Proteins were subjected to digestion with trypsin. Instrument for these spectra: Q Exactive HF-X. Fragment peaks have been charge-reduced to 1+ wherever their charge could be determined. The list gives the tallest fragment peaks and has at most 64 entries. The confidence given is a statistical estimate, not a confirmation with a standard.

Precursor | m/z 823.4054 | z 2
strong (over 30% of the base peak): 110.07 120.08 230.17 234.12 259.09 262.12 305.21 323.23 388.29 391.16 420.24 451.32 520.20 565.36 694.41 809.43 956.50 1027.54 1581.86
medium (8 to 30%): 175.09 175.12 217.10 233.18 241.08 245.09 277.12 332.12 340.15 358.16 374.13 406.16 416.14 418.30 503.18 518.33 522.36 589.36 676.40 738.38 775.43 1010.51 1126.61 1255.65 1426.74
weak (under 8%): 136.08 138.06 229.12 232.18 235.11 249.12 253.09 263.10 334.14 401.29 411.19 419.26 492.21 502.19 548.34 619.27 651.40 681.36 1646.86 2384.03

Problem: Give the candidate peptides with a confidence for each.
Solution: NFEEVAFDENK(tmtpro) - 99%

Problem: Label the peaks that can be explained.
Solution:
120.08 immonium F
229.12 int EV
234.12 a2
235.11 int FD-CO
241.08 int EE-H2O
245.09 b2-NH3
249.12 int FE-CO
259.09 int EE
262.12 b2
263.10 int FD
277.12 int FE
305.21 intact tag
334.14 int AFD
340.15 int EEV-H2O
358.16 int EEV
374.13 b3-NH3
391.16 b3
406.16 int FEE
451.32 y1
492.21 a4
502.19 b4-H2O
503.18 b4-NH3
520.20 b4
548.34 y2-NH3
565.36 y2
619.27 b5
676.40 y3-H2O
694.41 y3
809.43 y4
956.50 y5
1010.51 y6-NH3
1027.54 y6
1126.61 y7
1255.65 y8

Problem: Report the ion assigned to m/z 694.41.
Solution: m/z 694.41 is identified as y3, representing the last 3 residues (ENK), charge 1+.

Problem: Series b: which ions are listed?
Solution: b2, b3, b4 and b5.

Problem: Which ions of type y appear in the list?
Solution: y1, y2, y3, y4, y5, y6, y7 and y8.

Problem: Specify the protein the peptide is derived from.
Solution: Protein disulfide-isomerase (P4HB, A0A9F2R4S6), residues 381 to 391.